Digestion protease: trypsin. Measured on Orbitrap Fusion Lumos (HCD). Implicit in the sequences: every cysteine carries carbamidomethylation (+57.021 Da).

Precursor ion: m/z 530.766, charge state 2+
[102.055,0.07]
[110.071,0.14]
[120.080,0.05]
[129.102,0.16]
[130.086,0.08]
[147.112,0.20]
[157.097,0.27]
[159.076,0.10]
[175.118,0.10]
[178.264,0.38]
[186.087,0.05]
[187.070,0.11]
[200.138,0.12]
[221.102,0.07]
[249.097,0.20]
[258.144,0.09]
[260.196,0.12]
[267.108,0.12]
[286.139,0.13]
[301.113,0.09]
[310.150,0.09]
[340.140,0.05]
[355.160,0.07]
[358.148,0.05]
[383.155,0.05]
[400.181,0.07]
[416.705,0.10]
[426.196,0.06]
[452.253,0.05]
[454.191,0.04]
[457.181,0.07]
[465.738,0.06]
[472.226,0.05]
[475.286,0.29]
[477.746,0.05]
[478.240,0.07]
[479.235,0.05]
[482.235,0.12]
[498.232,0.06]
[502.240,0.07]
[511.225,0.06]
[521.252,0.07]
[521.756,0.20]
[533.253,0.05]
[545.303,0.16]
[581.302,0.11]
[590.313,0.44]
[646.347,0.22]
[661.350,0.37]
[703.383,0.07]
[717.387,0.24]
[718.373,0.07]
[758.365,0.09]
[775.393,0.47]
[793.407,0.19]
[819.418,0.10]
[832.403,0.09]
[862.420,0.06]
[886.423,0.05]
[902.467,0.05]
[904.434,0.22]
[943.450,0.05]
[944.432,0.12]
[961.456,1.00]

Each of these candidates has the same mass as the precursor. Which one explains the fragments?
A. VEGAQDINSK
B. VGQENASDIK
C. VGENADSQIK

Selected: C, VGENADSQIK. b and y ion matches: 6 for A, 5 for B and 11 for C.

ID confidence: firm, 99%
Fragment annotation: 102.055 [immonium E], 129.102 [a2+], 130.086 [y1-NH3+], 147.112 [y1+], 157.097 [b2+], 159.076 [GE-CO internal], 186.087 [NA internal], 187.070 [GE internal], 258.144 [a3+], 260.196 [y2+], 286.139 [b3+], 301.113 [GEN internal], 383.155 [b4-NH3+], 400.181 [b4+], 454.191 [b5-NH3+], 472.226 [y9-H2O++], 475.286 [y4+], 521.756 [prec-H2O++], 590.313 [y5+], 661.350 [y6+], 758.365 [y7-NH3+], 775.393 [y7+], 886.423 [y8-H2O+], 904.434 [y8+], 943.450 [y9-H2O+], 944.432 [y9-NH3+], 961.456 [y9+]